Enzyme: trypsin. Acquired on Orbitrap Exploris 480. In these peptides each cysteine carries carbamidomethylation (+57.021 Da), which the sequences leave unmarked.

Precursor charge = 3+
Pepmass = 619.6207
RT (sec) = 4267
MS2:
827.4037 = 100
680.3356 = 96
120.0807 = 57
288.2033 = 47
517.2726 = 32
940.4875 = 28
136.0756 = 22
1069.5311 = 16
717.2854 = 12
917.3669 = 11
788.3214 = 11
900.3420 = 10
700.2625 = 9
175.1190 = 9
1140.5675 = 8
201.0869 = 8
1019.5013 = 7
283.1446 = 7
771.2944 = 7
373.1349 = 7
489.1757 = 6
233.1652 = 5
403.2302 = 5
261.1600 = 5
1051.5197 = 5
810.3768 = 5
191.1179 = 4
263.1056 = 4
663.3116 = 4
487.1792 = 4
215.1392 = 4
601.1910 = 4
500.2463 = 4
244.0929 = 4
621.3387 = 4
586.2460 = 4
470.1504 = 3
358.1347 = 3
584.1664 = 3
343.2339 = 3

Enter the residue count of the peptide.
15 residues.

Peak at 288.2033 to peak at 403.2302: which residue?
The match is aspartate (D): gap 115.0269, residue mass 115.0269.

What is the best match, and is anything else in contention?
MNNEEVAELFYNDLR
Certainty: 0.99
Other contenders: -

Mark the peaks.
- Imm-F, 120.08
- Imm-Y, 136.08
- y1, 175.12
- internal AE, 201.09
- internal LF-28, 233.17
- internal NE, 244.09
- internal LF, 261.16
- y2, 288.20
- internal NNE, 358.13
- internal NEE, 373.13
- y3, 403.23
- internal NNEE, 487.18
- b4, 489.18
- y4-17, 500.25
- y4, 517.27
- b5-17, 601.19
- y5-17, 663.31
- y5, 680.34
- b6-17, 700.26
- b6, 717.29
- b7-17, 771.29
- b7, 788.32
- y6-17, 810.38
- y6, 827.40
- b8-17, 900.34
- b8, 917.37
- y7, 940.49
- y8-18, 1051.52
- y8, 1069.53
- y9, 1140.57

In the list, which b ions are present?
b4, b6, b7 and b8.

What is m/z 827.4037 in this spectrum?
The ion y6 gives the peak at m/z 827.4037; it corresponds to the last 6 residues (FYNDLR), charge 1+.

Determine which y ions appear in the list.
y1, y2, y3, y4, y5, y6, y7, y8 and y9.

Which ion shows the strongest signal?
The peak at m/z 827.4037 is assigned to y6, which represents the last 6 residues (FYNDLR), charge 1+.